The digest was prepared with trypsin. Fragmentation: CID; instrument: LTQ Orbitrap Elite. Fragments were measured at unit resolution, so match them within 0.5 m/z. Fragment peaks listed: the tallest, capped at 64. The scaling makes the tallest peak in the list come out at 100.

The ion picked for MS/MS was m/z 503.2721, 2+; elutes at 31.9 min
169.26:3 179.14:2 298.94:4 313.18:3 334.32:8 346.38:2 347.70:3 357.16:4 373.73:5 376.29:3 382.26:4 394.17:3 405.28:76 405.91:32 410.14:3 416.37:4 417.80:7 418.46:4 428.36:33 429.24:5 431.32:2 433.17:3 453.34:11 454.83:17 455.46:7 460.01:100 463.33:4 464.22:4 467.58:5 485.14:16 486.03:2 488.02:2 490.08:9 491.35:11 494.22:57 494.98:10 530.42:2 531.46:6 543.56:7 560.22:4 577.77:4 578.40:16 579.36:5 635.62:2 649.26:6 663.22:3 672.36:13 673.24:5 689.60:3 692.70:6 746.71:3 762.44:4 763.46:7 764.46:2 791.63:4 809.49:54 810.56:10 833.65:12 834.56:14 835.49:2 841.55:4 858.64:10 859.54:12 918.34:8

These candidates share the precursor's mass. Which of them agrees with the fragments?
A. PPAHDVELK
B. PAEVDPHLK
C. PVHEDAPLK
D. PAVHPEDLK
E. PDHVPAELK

Selected: C, PVHEDAPLK. In terms of matched b and y ions, the counts are 6 for A, 6 for B, 14 for C, 6 for D and 5 for E.

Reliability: 0.99
Peak identities:
- 405.28: y7++
- 494.22: precursor-H2O++
- 809.49: y7
- 428.36: y4
- 454.83: y8++
- 578.40: b5
- 672.36: y6
- 859.54: b8
- 810.56: y7 isotope
- 334.32: b3
- 673.24: y6 isotope
- 579.36: b5 isotope
- 429.24: y4 isotope
- 463.33: b4
- 841.55: b8-H2O
- 169.26: a2
- 179.14: b2-H2O